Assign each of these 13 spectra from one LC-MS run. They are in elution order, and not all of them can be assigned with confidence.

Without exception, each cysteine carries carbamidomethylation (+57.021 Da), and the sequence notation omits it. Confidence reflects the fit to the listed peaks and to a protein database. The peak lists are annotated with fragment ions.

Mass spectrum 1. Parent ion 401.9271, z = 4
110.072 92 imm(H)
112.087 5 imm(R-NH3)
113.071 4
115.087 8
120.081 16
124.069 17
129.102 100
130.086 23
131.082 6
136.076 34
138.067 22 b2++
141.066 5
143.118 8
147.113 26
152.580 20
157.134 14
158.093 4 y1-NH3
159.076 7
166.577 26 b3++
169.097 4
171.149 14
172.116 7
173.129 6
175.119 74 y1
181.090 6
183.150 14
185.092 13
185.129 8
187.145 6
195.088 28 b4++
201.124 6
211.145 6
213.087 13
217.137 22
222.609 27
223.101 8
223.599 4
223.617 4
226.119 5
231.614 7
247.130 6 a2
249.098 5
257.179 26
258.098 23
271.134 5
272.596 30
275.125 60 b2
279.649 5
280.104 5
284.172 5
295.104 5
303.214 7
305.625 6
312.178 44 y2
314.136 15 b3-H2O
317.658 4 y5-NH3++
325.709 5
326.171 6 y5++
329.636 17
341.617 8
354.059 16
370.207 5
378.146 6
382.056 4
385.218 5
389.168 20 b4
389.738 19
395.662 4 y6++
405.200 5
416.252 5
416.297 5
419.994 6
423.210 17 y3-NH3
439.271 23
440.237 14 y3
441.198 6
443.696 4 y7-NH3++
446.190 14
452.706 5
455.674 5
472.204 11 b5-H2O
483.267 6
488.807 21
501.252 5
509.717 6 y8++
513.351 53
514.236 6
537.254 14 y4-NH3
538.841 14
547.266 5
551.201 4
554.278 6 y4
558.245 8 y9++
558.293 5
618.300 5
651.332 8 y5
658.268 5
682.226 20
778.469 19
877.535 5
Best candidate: HHGGTPDIDPNQHR + an aluminium ion in place of three protons (+23.958 Da) (site open) 90%

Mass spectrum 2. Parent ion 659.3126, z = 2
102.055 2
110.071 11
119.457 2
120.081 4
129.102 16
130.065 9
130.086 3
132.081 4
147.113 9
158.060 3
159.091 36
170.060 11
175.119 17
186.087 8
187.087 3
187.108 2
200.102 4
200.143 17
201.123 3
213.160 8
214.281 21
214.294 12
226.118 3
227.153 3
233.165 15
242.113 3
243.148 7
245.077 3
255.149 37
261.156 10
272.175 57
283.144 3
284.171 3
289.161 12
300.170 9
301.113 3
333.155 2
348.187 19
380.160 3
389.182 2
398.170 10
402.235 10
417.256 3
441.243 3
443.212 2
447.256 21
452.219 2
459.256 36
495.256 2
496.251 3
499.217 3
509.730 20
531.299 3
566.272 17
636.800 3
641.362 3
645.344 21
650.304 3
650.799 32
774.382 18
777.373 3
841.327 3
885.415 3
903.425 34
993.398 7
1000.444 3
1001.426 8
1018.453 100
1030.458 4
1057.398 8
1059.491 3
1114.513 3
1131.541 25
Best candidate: not identified

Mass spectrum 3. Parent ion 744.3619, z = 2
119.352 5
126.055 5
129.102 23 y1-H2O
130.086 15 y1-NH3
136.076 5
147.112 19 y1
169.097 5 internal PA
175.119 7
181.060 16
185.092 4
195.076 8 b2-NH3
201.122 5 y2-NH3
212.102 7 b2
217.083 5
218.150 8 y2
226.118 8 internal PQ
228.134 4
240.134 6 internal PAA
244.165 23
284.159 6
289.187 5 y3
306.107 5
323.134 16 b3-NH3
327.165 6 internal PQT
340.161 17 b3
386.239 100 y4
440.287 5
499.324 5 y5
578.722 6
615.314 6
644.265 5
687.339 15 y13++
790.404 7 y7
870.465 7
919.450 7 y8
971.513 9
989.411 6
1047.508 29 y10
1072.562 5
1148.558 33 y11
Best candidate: NPQTGAEM[+31.9898]QIPAAK 90%

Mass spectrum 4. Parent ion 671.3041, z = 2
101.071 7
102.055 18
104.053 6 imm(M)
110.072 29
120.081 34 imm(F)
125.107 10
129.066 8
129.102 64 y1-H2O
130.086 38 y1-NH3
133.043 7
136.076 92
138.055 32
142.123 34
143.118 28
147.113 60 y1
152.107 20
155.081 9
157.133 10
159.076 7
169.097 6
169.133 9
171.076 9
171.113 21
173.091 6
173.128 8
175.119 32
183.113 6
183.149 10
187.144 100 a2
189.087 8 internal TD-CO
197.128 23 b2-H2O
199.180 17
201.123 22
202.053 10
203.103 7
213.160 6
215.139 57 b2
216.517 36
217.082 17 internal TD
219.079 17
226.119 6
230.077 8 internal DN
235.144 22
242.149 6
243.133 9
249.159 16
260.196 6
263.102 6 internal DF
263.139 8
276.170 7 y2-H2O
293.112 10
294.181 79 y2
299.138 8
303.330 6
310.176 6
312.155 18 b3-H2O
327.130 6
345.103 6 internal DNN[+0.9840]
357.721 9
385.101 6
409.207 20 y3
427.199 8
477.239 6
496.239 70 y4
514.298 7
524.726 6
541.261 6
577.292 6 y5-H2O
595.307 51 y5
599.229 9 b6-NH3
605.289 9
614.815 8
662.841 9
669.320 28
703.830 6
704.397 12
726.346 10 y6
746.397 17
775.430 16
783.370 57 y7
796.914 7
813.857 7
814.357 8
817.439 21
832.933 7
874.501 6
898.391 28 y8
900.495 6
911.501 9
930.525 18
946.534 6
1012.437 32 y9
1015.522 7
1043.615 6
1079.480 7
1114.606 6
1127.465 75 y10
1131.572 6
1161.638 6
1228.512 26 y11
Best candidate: LTDNN[+0.9840]GMVSDFK 98%

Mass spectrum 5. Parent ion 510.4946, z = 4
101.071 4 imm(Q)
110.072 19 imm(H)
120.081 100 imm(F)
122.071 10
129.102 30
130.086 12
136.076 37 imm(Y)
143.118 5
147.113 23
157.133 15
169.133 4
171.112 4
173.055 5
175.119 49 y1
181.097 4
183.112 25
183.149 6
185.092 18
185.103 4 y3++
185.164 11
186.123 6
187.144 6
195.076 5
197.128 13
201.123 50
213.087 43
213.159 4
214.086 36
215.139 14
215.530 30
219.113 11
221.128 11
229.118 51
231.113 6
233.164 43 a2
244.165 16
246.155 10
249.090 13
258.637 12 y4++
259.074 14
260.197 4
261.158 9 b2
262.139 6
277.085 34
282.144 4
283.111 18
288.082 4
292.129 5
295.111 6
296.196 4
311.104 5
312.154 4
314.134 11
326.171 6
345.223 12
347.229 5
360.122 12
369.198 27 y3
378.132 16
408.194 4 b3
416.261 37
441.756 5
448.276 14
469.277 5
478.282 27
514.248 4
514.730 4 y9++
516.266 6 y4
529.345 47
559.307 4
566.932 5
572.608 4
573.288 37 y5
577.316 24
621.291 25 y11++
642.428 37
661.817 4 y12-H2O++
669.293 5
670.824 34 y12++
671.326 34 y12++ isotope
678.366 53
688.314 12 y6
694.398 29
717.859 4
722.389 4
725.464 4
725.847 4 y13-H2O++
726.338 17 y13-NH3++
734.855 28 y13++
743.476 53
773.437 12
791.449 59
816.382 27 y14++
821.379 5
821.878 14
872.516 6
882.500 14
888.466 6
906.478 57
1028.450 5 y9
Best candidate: LFM[+15.9949]YQVGRPNEN[+0.9840]GFGHR 99%

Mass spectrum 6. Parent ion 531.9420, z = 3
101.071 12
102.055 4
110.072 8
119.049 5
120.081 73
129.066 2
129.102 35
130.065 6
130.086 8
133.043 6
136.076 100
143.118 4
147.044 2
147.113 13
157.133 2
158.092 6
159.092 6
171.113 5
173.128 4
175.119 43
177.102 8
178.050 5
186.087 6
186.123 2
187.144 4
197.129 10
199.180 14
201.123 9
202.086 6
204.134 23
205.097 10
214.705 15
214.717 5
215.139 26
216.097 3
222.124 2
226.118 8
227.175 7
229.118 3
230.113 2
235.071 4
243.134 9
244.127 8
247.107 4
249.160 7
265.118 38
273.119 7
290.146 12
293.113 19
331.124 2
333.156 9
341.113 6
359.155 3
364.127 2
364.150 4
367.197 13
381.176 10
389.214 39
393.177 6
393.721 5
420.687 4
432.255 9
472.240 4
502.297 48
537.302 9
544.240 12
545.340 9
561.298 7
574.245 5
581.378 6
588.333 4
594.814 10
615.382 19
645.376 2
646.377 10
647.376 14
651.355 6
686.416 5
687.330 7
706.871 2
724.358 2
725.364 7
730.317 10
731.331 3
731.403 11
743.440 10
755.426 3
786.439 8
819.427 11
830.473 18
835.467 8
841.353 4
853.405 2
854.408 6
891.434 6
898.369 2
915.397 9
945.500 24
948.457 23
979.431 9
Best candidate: no peptide assigned

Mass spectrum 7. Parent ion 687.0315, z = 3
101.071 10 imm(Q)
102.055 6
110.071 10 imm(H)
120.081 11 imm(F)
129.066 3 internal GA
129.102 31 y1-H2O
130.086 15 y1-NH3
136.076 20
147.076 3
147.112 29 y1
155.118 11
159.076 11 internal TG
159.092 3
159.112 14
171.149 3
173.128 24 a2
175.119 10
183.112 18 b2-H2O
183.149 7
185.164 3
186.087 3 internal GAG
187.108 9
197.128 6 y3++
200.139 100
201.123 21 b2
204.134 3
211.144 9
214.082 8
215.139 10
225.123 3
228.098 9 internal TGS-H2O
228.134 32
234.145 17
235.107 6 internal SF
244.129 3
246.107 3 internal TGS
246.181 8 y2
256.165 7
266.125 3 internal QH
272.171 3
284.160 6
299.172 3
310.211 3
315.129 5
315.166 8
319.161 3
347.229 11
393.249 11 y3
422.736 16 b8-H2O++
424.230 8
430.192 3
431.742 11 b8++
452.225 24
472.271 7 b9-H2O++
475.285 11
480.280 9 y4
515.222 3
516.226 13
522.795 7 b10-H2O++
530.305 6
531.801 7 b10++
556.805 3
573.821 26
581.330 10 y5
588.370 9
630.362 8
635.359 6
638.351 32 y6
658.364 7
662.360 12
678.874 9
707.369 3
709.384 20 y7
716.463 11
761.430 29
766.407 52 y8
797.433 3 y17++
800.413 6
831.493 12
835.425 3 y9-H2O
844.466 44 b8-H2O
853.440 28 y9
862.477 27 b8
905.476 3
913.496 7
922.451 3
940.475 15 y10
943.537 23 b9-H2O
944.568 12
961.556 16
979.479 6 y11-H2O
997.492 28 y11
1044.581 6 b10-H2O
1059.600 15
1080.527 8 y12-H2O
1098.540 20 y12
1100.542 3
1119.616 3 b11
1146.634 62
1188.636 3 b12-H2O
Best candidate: SIQHP[+15.9949]VIAVTGSSGAGTSFVK 25%; or SIQH[+15.9949]PVIAVTGSSGAGTSFVK 15%; or another sequence or form 60%
Same sequence; the site is what is uncertain.

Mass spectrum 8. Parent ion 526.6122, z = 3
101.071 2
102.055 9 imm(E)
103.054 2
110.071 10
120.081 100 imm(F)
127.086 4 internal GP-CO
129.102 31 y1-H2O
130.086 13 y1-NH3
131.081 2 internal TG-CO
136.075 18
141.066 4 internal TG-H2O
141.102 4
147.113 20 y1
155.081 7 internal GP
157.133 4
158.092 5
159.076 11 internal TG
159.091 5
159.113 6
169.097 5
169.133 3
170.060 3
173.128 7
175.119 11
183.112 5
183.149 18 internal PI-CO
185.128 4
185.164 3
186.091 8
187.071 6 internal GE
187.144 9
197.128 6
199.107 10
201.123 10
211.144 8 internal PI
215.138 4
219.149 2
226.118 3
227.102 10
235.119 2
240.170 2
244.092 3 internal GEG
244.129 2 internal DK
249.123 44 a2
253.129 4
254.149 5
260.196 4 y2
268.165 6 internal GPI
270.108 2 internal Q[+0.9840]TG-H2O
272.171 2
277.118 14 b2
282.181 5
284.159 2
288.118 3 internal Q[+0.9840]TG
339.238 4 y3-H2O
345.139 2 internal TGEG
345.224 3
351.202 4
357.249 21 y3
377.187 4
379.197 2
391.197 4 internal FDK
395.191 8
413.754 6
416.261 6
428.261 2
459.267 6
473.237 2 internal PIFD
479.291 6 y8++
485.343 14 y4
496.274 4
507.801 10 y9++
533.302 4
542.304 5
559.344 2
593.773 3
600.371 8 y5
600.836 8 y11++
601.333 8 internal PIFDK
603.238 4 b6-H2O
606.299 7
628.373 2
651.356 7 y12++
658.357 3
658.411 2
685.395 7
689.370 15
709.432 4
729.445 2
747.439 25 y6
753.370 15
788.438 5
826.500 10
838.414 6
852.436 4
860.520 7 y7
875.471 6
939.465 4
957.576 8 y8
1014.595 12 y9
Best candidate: FQ[+0.9840]TGEGPIFDKPIK 90%

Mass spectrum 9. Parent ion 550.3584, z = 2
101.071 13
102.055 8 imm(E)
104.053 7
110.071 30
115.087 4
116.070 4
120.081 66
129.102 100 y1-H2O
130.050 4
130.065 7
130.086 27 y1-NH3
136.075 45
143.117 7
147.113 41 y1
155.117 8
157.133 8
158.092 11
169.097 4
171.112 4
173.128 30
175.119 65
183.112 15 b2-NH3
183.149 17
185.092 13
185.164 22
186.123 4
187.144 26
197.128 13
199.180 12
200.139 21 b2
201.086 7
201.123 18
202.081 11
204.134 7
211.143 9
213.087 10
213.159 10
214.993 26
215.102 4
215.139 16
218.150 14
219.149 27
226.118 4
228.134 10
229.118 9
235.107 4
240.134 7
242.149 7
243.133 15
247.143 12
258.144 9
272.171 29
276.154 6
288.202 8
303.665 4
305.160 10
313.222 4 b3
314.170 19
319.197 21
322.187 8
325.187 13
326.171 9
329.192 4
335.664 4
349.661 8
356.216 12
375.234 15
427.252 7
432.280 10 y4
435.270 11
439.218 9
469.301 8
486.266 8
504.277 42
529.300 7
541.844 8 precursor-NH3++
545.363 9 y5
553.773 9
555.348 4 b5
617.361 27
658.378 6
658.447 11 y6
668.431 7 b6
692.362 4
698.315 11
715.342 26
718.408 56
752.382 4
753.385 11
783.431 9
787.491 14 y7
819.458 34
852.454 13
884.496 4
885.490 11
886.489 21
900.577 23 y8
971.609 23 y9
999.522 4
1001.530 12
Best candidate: KALELLATIK 90%

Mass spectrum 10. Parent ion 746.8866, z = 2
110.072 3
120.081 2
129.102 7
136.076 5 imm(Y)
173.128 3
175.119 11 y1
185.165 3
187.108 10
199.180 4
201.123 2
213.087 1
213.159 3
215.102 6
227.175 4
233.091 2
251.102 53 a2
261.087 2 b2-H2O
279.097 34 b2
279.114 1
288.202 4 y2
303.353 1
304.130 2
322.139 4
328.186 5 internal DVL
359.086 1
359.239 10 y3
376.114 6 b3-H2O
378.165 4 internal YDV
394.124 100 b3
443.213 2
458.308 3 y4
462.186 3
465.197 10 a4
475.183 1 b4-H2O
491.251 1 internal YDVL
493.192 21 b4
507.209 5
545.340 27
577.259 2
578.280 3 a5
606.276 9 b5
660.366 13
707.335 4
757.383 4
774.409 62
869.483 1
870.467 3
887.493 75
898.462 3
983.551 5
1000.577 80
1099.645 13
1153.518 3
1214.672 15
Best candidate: DYDVLLDEAVALR isolated at M+1 99%

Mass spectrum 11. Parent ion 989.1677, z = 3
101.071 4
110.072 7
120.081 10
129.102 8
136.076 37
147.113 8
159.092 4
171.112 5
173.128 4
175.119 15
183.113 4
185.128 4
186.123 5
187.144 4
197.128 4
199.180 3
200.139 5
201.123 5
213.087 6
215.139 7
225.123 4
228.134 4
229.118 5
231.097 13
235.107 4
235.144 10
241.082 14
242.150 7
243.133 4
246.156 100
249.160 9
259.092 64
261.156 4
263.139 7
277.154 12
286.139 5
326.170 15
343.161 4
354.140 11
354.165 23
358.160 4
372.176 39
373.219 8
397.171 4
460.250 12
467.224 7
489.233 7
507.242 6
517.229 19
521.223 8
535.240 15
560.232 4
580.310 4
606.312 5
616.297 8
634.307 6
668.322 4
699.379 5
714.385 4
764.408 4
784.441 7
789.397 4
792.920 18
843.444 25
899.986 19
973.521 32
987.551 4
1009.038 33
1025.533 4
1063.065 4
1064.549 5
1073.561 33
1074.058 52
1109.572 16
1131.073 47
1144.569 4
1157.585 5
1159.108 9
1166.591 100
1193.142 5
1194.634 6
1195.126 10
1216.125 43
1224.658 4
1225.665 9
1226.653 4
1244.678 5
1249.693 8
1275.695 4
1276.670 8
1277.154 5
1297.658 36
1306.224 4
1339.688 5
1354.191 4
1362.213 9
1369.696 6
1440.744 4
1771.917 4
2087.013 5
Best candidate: no reliable match

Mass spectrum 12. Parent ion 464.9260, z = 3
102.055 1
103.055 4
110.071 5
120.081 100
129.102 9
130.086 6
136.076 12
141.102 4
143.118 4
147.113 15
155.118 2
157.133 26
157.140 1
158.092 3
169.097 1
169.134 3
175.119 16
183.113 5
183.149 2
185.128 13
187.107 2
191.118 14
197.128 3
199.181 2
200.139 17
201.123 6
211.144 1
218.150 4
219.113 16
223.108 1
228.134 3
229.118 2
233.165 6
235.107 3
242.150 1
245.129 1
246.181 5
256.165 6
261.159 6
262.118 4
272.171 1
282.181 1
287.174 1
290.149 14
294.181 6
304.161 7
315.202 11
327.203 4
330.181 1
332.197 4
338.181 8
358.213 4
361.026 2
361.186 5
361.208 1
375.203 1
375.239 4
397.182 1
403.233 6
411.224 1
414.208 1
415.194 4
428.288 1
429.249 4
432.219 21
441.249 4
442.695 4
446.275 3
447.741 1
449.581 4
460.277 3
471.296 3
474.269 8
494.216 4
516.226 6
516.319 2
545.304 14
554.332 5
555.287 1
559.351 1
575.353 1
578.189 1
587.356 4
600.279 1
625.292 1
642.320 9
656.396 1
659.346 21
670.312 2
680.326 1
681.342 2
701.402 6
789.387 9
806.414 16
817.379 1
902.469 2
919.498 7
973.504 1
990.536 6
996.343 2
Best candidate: none found

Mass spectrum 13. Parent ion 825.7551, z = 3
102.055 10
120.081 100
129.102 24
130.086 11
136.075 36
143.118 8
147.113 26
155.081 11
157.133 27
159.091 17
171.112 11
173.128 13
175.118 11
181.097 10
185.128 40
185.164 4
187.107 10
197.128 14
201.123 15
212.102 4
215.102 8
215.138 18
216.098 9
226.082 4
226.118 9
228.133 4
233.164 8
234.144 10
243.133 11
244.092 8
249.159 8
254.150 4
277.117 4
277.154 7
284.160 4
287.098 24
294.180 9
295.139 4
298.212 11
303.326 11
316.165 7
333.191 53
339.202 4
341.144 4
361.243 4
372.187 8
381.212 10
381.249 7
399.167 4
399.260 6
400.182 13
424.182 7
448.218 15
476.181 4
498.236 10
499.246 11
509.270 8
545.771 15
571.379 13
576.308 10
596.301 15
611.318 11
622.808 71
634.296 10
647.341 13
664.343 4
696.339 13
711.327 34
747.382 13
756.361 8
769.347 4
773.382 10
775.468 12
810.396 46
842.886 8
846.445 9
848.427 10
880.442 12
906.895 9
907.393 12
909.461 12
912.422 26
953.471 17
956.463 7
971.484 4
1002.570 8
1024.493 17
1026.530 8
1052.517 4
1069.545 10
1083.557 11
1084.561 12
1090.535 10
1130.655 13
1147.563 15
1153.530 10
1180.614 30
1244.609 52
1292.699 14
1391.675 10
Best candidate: unidentified

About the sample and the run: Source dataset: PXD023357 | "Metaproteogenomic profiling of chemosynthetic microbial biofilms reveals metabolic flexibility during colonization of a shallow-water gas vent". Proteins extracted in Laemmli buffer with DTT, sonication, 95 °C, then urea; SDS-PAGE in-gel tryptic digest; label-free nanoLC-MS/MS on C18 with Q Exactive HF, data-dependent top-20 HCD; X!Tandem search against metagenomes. Sample details: organism: microbial mat metagenome (Epsilon- and Gammaproteobacteria); material: filamentous microbial biofilm; setting: shallow-water marine gas vent, about 3 m depth; extract: total protein, Laemmli buffer and urea, in-gel trypsin digest; method: label-free nanoLC-MS/MS, C18, Q Exactive HF, data-dependent acquisition. Proteins were cut into peptides with trypsin.